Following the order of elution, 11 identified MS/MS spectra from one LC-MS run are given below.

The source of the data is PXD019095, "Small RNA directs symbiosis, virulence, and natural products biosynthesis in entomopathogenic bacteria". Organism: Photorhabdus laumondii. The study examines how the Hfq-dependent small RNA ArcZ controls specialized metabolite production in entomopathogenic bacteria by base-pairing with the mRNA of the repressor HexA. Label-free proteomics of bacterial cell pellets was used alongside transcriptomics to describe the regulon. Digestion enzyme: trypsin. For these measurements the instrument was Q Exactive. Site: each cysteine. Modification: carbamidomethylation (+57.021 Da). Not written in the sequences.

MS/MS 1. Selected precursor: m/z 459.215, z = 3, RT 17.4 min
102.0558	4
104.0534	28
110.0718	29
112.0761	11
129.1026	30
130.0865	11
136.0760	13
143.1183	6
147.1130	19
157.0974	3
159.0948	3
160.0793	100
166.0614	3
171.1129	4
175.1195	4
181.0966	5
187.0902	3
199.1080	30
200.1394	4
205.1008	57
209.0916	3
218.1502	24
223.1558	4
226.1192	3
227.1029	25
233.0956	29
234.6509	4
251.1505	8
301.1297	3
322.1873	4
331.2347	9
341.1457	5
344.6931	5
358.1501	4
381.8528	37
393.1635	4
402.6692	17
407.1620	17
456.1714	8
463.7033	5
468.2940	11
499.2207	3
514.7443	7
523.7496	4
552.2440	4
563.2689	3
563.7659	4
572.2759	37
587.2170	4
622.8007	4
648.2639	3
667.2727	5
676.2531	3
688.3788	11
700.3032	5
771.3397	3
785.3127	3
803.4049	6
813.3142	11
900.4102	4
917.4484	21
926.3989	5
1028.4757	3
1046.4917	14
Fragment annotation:
147.1130 y1+ +K
218.1502 y2+ +A
331.2347 y3+ +I
468.2940 y4+ +H
234.6509 y4++
688.3788 y6+ +GY
344.6931 y6++
803.4049 y7+ +D
917.4484 y8+ +N
1046.4917 y9+ +E
523.7496 y9++
572.2759 y10++ +P
381.8528 y10+++
622.8007 y11++ +T
233.0956 b2+ +MT
129.1026 y1-H2O+
130.0865 y1-NH3+
200.1394 y2-H2O+
1028.4757 y9-H2O+
514.7443 y9-H2O++
563.2689 y10-H2O++
563.7659 y10-NH3++
205.1008 a2+
171.1129 internal TP-CO
181.0966 internal TP-H2O
199.1080 internal TP
209.0916 internal PE-H2O
223.1558 internal HI-CO
227.1029 internal PE
251.1505 internal HI
301.1297 internal YH
322.1873 internal HIA
341.1457 internal PEN
358.1501 internal GYH
456.1714 internal PEND
676.2531 internal PENDGY
102.0558 immonium E
104.0534 immonium M
110.0718 immonium H
136.0760 immonium Y
Call: MTPENDGYHIAK - very strong
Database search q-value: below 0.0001

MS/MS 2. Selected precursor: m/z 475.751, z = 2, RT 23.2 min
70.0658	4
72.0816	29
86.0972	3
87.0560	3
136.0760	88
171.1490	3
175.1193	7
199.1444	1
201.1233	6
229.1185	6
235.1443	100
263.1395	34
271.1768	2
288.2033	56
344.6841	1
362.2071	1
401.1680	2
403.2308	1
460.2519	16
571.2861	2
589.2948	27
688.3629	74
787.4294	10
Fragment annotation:
175.1193 y1+ +R
288.2033 y2+ +L
403.2308 y3+ +D
460.2519 y4+ +G
589.2948 y5+ +E
688.3629 y6+ +V
344.6841 y6++
787.4294 y7+ +V
263.1395 b2+ +YV
362.2071 b3+ +V
271.1768 y2-NH3+
571.2861 y5-H2O+
235.1443 a2+
171.1490 internal VV-CO
199.1444 internal VV
201.1233 internal VE-CO
229.1185 internal VE
401.1680 internal VEGD
72.0816 immonium V
86.0972 immonium L/I
136.0760 immonium Y
Call: YVVEGDLR - very strong
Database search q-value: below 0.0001

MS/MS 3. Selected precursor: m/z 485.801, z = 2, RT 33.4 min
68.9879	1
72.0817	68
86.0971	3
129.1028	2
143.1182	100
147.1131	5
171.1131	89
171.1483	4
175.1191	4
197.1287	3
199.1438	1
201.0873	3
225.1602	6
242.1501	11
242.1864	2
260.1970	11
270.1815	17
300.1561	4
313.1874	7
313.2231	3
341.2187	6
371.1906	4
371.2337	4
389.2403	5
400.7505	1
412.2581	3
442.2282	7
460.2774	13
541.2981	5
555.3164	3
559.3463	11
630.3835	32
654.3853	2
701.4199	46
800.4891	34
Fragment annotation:
147.1131 y1+ +K
260.1970 y2+ +L
389.2403 y3+ +E
460.2774 y4+ +A
559.3463 y5+ +V
630.3835 y6+ +A
701.4199 y7+ +A
800.4891 y8+ +V
400.7505 y8++
171.1131 b2+ +AV
270.1815 b3+ +V
341.2187 b4+ +A
412.2581 b5+ +A
129.1028 y1-H2O+
371.2337 y3-H2O+
143.1182 a2+
242.1864 a3+
313.2231 a4+
171.1483 internal VV-CO
199.1438 internal VV
201.0873 internal AE
242.1501 internal VAA
300.1561 internal VAE
313.1874 internal AAVA
371.1906 internal AVAE
72.0817 immonium V
86.0971 immonium L/I
Call: AVVAAVAELK - very strong
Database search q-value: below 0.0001

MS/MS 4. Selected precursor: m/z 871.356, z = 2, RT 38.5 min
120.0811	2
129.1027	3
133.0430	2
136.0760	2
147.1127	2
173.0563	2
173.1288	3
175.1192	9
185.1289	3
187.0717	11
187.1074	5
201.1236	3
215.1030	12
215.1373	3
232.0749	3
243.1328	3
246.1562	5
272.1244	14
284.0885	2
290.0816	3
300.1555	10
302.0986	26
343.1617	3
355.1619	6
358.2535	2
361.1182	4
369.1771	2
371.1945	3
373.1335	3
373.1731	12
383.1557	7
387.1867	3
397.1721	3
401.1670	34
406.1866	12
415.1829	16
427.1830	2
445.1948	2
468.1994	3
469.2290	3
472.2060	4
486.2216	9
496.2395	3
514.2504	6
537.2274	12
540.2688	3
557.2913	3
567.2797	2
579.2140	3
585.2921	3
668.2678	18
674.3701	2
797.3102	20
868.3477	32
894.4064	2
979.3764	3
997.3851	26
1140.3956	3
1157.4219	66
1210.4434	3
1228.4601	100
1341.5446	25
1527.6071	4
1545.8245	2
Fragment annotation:
175.1192 y1+ +R
246.1562 y2+ +A
406.1866 y3+ +C
537.2274 y4+ +M
668.2678 y5+ +M
797.3102 y6+ +E
868.3477 y7+ +A
997.3851 y8+ +E
1157.4219 y9+ +C
579.2140 y9++
1228.4601 y10+ +A
1341.5446 y11+ +I
1527.6071 y13+ +GE
215.1030 b2+ +VD
272.1244 b3+ +G
401.1670 b4+ +E
514.2504 b5+ +I
585.2921 b6+ +A
979.3764 y8-H2O+
1140.3956 y9-NH3+
1210.4434 y10-H2O+
383.1557 b4-H2O+
496.2395 b5-H2O+
567.2797 b6-H2O+
187.1074 a2+
373.1731 a4+
557.2913 a6+
173.0563 internal DG
185.1289 internal IA
187.0717 internal GE
215.1373 internal EI-CO
232.0749 internal AC
243.1328 internal EI
284.0885 internal DGE-H2O
290.0816 internal CE
300.1555 internal GEI
302.0986 internal DGE
361.1182 internal ACE
371.1945 internal GEIA
415.1829 internal DGEI
133.0430 immonium C(cam)
Call: VDGEIACEAEMMCAR - very strong
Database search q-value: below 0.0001

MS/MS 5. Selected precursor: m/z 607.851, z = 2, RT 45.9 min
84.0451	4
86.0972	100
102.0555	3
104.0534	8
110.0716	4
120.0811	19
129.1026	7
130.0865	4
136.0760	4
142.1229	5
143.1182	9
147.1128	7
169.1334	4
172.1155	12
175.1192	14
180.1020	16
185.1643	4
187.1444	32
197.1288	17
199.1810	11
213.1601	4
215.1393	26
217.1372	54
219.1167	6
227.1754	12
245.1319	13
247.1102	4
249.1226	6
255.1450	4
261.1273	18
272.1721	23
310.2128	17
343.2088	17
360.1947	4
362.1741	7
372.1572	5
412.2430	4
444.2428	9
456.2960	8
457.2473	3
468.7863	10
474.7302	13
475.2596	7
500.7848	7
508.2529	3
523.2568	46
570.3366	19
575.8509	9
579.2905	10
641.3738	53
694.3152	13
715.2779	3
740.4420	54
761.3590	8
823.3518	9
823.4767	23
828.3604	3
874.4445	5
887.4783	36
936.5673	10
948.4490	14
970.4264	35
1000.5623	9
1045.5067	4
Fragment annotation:
175.1192 y1+ +R
272.1721 y2+ +P
343.2088 y3+ +A
456.2960 y4+ +L
570.3366 y5+ +N
641.3738 y6+ +A
740.4420 y7+ +V
887.4783 y8+ +M(+15.99)
444.2428 y8++
1000.5623 y9+ +I
500.7848 y9++
215.1393 b2+ +LT
475.2596 b4+ +IM(+15.99)
255.1450 y2-NH3+
823.4767 y8-CH4SO+
412.2430 y8-CH4SO++
936.5673 y9-CH4SO+
468.7863 y9-CH4SO++
197.1288 b2-H2O+
310.2128 b3-H2O+
457.2473 b4-H2O+
187.1444 a2+
575.8509 precursor-CH4SO++
219.1167 internal M(+15.99)V-CO
247.1102 internal M(+15.99)V
261.1273 internal IM(+15.99)
360.1947 internal IM(+15.99)V
362.1741 internal TIM(+15.99)
86.0972 immonium L/I
104.0534 immonium M
Call: LTIM(+15.99)VANLAPR - very strong
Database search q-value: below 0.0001

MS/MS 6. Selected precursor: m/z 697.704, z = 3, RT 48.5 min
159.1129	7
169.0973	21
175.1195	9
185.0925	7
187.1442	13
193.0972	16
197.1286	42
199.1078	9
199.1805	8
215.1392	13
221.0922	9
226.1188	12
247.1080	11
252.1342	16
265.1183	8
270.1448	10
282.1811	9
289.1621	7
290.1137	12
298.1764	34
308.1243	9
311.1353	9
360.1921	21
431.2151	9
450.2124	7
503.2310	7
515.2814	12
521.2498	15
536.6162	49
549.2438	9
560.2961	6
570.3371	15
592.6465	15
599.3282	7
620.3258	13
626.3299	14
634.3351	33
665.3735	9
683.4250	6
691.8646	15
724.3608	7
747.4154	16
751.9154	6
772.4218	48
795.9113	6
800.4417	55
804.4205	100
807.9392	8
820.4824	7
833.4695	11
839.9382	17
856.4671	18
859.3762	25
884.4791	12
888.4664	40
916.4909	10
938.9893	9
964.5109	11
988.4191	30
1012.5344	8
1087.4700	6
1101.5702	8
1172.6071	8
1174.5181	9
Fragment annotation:
175.1195 y1+ +R
450.2124 y4+ +AGM(+15.99)
521.2498 y5+ +A
634.3351 y6+ +L
747.4154 y7+ +I
884.4791 y8+ +H
1012.5344 y9+ +Q
691.8646 y13++
804.4205 y15++ +PQ
839.9382 y16++ +A
888.4664 y17++ +P
592.6465 y17+++
938.9893 y18++ +T
626.3299 y18+++
215.1392 b2+ +LT
570.3371 y6-CH4SO+
683.4250 y7-CH4SO+
820.4824 y8-CH4SO+
772.4218 y15-CH4SO++
795.9113 y15-NH3++
807.9392 y16-CH4SO++
856.4671 y17-CH4SO++
197.1286 b2-H2O+
298.1764 b3-H2O+
187.1442 a2+
252.1342 internal TPA-H2O
270.1448 internal TPA
Call: LTTPAPQGEALQHILAAGM(+15.99)R - very strong
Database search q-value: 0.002

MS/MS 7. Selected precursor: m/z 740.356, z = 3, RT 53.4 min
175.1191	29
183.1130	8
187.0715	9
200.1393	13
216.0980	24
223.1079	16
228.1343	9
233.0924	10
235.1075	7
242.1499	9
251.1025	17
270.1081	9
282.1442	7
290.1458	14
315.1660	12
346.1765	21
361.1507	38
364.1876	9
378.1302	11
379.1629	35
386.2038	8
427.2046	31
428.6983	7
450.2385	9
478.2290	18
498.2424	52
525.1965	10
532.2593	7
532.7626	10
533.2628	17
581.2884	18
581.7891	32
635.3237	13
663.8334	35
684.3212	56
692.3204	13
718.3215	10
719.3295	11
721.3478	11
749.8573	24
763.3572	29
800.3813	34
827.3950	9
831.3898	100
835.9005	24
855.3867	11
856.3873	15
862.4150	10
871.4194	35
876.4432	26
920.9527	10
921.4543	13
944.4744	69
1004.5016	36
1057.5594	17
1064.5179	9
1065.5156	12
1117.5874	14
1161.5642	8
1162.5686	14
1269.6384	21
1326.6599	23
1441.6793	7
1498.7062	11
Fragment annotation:
175.1191 y1+ +R
290.1458 y2+ +D
427.2046 y3+ +H
498.2424 y4+ +A
684.3212 y5+ +W
831.3898 y6+ +F
944.4744 y7+ +I
1057.5594 y8+ +I
1269.6384 y10+ +PD
635.3237 y10++
1326.6599 y11+ +G
663.8334 y11++
1441.6793 y12+ +D
1498.7062 y13+ +G
749.8573 y13++
800.3813 y14++ +T
835.9005 y15++ +A
871.4194 y16++ +A
920.9527 y17++ +V
251.1025 b2+ +YS
379.1629 b3+ +Q
478.2290 b4+ +V
721.3478 b7+ +AAT
862.4150 y16-H2O++
233.0924 b2-H2O+
361.1507 b3-H2O+
223.1079 a2+
450.2385 a4+
200.1393 internal QV-CO
216.0980 internal SQ
228.1343 internal QV
242.1499 internal VAA
270.1081 internal DGP
315.1660 internal SQV
386.2038 internal SQVA
921.4543 y17++ M+1
Call: YSQVAATGDGPDIIFWAHDR - very strong
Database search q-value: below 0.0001
Likely co-fragmented peptide: YSLIQLATESEAR (2+, m/z 740.89): b3+ 364.1876, y6+ 692.3204, y7+ 763.3572, y8+ 876.4432, y9+ 1004.5016, y10+ 1117.5874

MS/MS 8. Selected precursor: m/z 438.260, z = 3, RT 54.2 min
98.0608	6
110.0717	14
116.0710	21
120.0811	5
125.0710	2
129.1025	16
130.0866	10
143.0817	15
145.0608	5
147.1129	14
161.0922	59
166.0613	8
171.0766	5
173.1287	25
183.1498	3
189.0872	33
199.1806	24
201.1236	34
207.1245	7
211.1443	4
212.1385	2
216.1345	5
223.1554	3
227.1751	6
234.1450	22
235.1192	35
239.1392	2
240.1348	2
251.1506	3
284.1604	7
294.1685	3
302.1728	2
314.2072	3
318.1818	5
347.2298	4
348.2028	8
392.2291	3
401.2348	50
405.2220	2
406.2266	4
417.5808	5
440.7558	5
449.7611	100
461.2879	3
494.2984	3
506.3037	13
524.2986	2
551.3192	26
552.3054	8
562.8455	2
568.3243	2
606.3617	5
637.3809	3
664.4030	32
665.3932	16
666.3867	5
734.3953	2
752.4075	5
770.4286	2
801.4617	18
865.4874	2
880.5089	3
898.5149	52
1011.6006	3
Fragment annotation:
147.1129 y1+ +K
234.1450 y2+ +S
347.2298 y3+ +L
494.2984 y4+ +F
551.3192 y5+ +G
664.4030 y6+ +I
801.4617 y7+ +H
401.2348 y7++
898.5149 y8+ +P
449.7611 y8++
1011.6006 y9+ +L
506.3037 y9++
562.8455 y10++ +L
606.3617 y11++ +S
189.0872 b2+ +TS
302.1728 b3+ +L
129.1025 y1-H2O+
130.0866 y1-NH3+
216.1345 y2-H2O+
239.1392 y4-NH3++
392.2291 y7-H2O++
880.5089 y8-H2O+
440.7558 y8-H2O++
171.0766 b2-H2O+
284.1604 b3-H2O+
161.0922 a2+
173.1287 internal SL-CO
183.1498 internal LP-CO
199.1806 internal LL-CO
201.1236 internal SL
207.1245 internal PH-CO
211.1443 internal LP
223.1554 internal HI-CO
227.1751 internal LL
235.1192 internal PH
251.1506 internal HI
314.2072 internal SLL
318.1818 internal IGF
348.2028 internal LPH
405.2220 internal PHIG
461.2879 internal LLPH
110.0717 immonium H
120.0811 immonium F
Call: TSLLPHIGFLSK - very strong
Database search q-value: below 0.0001

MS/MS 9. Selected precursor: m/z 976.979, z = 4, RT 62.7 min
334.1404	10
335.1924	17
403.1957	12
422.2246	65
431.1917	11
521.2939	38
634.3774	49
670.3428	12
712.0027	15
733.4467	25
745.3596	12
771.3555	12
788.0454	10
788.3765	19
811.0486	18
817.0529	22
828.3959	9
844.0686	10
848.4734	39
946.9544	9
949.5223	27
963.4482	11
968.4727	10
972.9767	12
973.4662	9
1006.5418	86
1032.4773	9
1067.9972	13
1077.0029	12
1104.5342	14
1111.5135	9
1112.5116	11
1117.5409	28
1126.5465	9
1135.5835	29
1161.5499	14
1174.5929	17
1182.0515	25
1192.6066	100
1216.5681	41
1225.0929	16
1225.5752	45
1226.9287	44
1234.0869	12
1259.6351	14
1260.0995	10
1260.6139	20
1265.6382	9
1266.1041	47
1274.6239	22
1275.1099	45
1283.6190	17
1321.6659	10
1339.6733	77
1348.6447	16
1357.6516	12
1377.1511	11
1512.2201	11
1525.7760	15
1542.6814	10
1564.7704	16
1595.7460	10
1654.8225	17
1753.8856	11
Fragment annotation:
335.1924 y3+ +STK
422.2246 y4+ +S
521.2939 y5+ +V
634.3774 y6+ +L
733.4467 y7+ +V
848.4734 y8+ +D
949.5223 y9+ +T
1006.5418 y10+ +G
1135.5835 y11+ +E
1192.6066 y12+ +G
1339.6733 y13+ +F
670.3428 y13++
1525.7760 y15+ +SV
1654.8225 y16+ +E
1753.8856 y17+ +V
1234.0869 b25++
1283.6190 b26++ +V
1174.5929 y12-H2O+
1321.6659 y13-H2O+
972.9767 y19-NH3++
431.1917 b4-NH3+
1111.5135 b11-NH3+
1542.6814 b16-NH3+
771.3555 b16-H2O++
963.4482 b20-H2O++
1032.4773 b21-NH3++
1067.9972 b22-NH3++
1182.0515 b24-NH3++
1225.5752 b25-NH3++
1275.1099 b26-NH3++
1348.6447 b27-NH3++
1377.1511 b28-NH3++
334.1404 internal FGE
973.4662 y19-NH3++ M+1
1112.5116 b11-NH3+ M+1
Call: QVGYINAHGTSTSAGDLAEAHAVESVFGEGTDVLVSSTK - strong
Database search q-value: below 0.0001

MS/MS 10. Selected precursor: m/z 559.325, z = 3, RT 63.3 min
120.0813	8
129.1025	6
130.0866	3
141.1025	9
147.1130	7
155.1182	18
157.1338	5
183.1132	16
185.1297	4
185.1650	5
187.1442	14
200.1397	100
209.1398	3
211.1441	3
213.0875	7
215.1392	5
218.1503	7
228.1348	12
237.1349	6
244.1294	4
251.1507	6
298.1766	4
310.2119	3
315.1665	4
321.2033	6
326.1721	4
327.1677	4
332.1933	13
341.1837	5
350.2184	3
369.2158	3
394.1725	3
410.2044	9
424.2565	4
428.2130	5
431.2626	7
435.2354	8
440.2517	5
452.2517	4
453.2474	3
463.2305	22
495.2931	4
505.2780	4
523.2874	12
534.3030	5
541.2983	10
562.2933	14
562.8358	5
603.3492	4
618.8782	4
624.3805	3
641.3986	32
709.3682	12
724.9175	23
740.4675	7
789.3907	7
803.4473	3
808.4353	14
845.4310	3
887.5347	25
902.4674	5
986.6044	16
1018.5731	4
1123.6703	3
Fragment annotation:
147.1130 y1+ +K
218.1503 y2+ +A
332.1933 y3+ +N
431.2626 y4+ +V
641.3986 y6+ +PL
321.2033 y6++
740.4675 y7+ +V
887.5347 y8+ +F
986.6044 y9+ +V
1123.6703 y10+ +H
618.8782 y11++ +L
724.9175 y13++ +PD
228.1348 b2+ +NI
129.1025 y1-H2O+
130.0866 y1-NH3+
315.1665 y3-NH3+
200.1397 a2+
209.1398 internal HV-CO
211.1441 internal IP
213.0875 internal PD
237.1349 internal HV
251.1507 internal LH
310.2119 internal VPL
326.1721 internal IPD
350.2184 internal LHV
424.2565 internal PLVN
463.2305 internal PDLH
495.2931 internal PLVNA
562.2933 internal PDLHV
709.3682 internal PDLHVF
120.0813 immonium F
Call: NIPDLHVFVPLVNAK - very strong
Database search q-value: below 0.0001

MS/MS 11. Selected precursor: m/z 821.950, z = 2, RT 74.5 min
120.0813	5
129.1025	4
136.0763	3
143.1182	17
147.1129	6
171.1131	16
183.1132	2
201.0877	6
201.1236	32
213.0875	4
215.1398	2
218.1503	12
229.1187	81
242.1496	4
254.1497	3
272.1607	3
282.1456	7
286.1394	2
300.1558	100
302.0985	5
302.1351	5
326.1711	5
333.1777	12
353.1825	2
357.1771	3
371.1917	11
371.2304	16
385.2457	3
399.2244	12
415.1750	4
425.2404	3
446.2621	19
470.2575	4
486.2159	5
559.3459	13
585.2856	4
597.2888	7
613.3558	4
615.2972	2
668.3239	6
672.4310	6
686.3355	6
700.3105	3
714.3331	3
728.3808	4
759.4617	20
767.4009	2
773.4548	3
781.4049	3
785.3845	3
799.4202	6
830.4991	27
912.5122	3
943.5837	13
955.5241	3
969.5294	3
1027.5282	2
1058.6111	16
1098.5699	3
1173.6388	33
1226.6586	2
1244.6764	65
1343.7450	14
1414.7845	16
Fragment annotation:
147.1129 y1+ +K
218.1503 y2+ +A
333.1777 y3+ +D
446.2621 y4+ +L
559.3459 y5+ +I
672.4310 y6+ +L
759.4617 y7+ +S
830.4991 y8+ +A
943.5837 y9+ +L
1058.6111 y10+ +D
1173.6388 y11+ +D
1244.6764 y12+ +A
1343.7450 y13+ +V
1414.7845 y14+ +A
229.1187 b2+ +VE
300.1558 b3+ +A
399.2244 b4+ +V
470.2575 b5+ +A
585.2856 b6+ +D
700.3105 b7+ +D
129.1025 y1-H2O+
1226.6586 y12-H2O+
282.1456 b3-H2O+
201.1236 a2+
272.1607 a3+
371.2304 a4+
143.1182 internal AV-CO
171.1131 internal AV
201.0877 internal EA
242.1496 internal AVA
286.1394 internal VAD
302.0985 internal ADD
357.1771 internal AVAD
371.1917 internal EAVA
385.2457 internal LASL
Call: VEAVADDLASLILDAK - very strong
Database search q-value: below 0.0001